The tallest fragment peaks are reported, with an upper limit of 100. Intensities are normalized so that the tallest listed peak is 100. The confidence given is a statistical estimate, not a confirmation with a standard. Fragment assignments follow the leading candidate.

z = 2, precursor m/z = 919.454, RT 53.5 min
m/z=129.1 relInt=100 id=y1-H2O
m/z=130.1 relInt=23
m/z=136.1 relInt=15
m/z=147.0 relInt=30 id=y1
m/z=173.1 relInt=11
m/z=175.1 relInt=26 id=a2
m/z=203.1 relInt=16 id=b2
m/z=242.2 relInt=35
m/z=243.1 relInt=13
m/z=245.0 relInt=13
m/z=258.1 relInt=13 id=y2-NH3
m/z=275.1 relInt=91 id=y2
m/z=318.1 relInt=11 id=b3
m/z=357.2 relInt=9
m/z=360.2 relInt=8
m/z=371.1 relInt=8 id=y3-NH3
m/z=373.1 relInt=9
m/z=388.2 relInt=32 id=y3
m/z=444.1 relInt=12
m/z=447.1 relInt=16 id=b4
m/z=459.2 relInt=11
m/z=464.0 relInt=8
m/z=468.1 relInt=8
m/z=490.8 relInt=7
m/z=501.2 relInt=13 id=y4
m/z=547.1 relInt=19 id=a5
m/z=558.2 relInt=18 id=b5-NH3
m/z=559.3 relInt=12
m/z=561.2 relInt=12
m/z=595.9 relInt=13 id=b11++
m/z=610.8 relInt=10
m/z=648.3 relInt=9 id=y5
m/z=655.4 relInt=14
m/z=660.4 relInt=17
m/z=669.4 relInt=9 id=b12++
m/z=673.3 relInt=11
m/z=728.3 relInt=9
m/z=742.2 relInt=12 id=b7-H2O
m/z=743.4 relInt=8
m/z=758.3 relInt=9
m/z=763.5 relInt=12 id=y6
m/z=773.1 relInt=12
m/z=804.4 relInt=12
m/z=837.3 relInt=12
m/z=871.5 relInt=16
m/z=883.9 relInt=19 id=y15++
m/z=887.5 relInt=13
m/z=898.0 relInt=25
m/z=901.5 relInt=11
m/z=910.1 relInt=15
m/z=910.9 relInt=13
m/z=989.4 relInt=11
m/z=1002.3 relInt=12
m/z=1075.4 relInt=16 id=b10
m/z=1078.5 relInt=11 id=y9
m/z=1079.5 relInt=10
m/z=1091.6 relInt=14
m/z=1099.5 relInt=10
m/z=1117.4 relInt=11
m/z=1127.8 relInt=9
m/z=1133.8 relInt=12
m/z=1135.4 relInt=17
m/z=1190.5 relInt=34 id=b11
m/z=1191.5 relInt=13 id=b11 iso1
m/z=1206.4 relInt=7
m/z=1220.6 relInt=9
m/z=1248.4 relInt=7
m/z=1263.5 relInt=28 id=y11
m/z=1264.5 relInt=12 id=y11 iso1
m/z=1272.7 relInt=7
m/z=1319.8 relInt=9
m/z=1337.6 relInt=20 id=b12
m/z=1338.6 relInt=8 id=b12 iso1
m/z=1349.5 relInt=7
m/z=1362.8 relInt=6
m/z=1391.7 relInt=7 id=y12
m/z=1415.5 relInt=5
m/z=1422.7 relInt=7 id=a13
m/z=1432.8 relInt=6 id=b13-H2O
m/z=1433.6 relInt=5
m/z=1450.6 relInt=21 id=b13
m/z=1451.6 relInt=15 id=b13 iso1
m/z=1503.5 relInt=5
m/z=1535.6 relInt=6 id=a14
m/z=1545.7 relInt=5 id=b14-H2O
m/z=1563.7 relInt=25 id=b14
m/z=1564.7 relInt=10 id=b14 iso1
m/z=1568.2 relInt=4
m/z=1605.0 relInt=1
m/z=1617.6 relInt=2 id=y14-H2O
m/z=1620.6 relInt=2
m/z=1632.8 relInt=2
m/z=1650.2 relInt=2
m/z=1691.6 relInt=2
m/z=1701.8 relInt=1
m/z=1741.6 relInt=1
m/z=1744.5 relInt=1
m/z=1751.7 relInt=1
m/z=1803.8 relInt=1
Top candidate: AMDEQGKSLDDFLIKQ
How sure: secure
Other candidates: -
Mods: none | Theoretical neutral mass: 1836.8928 Da | Backbone bonds with an ion: 12 of 15 | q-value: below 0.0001 | Residues whose order the peaks leave open: G6-K7, S8-D10

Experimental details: The protease used was trypsin. Instrument: Orbitrap Fusion (fragmentation by HCD). Fragment tolerance: 0.5 m/z.